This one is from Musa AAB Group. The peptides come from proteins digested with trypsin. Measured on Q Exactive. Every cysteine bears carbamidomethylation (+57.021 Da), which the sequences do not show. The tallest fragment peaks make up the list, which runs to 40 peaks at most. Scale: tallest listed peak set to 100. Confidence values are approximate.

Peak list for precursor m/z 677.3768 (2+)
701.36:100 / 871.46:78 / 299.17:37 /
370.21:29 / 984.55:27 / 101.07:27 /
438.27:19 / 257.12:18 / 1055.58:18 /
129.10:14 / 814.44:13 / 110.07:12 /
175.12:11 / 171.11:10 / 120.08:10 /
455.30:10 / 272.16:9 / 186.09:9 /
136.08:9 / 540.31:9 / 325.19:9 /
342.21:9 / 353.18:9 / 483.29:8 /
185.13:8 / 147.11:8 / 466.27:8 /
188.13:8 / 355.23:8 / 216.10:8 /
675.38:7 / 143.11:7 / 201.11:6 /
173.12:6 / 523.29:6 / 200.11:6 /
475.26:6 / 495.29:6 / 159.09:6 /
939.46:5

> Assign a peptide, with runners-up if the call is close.
LGQALGIPENSVR
Assignment confidence: 99%
Other contenders: none

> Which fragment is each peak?
y6 701.36; y8 871.46; b4 370.21; y9 984.55; immonium Q 101.07; int GQA 257.12; y10 1055.58; y7 814.44; y1 175.12; a5 455.30; b6 540.31; a4 342.21; b4-NH3 353.18; b5 483.29; int AL 185.13; b5-NH3 466.27; int ALGI 355.23; b6-NH3 523.29; y4 475.26

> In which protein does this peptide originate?
(wild Malaysian banana) hypothetical protein (GSMUA_225440.1, A0A8D6ZR03, Musa acuminata), residues 733 to 745; the same sequence is also encoded elsewhere (other genes: 1).

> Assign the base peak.
The ion y6 accounts for m/z 701.36: the last 6 residues (PENSVR), charge 1+.